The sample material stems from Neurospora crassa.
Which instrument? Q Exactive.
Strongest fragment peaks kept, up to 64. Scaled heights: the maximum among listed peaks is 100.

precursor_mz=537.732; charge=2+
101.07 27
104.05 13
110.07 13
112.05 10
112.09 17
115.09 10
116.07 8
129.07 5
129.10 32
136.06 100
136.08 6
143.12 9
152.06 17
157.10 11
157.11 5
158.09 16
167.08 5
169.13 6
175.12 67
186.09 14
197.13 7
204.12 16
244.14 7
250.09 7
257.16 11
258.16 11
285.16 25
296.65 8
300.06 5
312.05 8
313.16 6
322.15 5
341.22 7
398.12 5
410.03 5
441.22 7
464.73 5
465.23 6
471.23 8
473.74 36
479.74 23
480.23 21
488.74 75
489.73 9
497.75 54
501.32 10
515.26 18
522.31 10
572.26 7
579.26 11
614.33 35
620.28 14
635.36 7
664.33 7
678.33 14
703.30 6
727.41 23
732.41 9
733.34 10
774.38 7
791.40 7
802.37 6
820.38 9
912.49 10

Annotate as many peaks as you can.
imm. Q	101.07
imm. M	104.05
imm. R-NH3	112.09
y1-H2O+	157.11
y1-NH3+	158.09
y1+	175.12
b2+	244.14
y2-NH3+	257.16
b3-H3PO4+	313.16
b4-H3PO4+	441.22
parent-H3PO4++	488.74
b5-H3PO4+	572.26
y5+	664.33
b6-H3PO4+	703.30
y6-H3PO4+	733.34
b7-H3PO4+	802.37
y7-H3PO4+	820.38

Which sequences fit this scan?
RSS(+79.97)QMMVR
ID confidence: probable
Close rivals: RS(+79.97)SQMMVR, outside chance
The doubt is over which residue is modified.

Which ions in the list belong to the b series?
b2.

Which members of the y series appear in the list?
y1 and y5.

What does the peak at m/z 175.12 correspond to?
The ion at m/z 175.12 is y1+, corresponding to the last residue (R), charge 1+.